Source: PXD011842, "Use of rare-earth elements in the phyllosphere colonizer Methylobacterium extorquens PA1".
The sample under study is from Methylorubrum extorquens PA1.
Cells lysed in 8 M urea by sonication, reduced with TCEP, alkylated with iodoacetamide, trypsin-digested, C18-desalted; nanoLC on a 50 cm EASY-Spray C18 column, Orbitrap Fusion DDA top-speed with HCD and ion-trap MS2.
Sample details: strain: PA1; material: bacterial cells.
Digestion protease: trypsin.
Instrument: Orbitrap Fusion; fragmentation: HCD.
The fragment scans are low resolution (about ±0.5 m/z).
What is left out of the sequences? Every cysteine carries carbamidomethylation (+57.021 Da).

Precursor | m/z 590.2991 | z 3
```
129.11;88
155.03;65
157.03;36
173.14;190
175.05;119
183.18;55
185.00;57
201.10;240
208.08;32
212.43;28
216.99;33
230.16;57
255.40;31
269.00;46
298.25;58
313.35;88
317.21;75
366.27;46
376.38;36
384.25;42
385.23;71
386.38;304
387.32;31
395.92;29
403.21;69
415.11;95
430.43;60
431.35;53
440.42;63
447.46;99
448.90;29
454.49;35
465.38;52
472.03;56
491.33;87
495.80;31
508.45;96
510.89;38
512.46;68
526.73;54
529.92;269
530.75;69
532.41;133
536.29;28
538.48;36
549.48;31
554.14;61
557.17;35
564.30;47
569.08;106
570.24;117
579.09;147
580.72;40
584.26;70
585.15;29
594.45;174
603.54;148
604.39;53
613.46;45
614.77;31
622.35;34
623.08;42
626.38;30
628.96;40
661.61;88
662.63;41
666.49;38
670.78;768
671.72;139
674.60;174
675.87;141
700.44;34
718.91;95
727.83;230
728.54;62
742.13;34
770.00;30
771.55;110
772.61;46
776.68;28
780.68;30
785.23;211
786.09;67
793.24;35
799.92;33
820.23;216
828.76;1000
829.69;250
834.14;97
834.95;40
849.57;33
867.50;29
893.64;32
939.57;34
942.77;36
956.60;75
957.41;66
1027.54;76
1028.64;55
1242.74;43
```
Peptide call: ISDNPSKAQGPAAEVER
Reliability: almost certain, 99%
Molecular formula: C73H121N23O28 | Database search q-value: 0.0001 | Order not fixed by the main ion series: S6-K7, Q9-G10, E14-E16
Annotation: 175.05 is y1, 532.41 is y4, 603.54 is y5, 674.60 is y6, 771.55 is y7, 956.60 is y9, 1027.54 is y10, 1242.74 is y12, 670.78 is y13++, 447.46 is y13+++, 727.83 is y14++, 785.23 is y15++, 828.76 is y16++, 201.10 is b2, 430.43 is b4, 661.61 is y13-H2O++, 298.25 is b3-H2O, 173.14 is a2, 415.11 is y8++ or y12+++, 604.39 is y5 13C, 772.61 is y7 13C, 1028.64 is y10 13C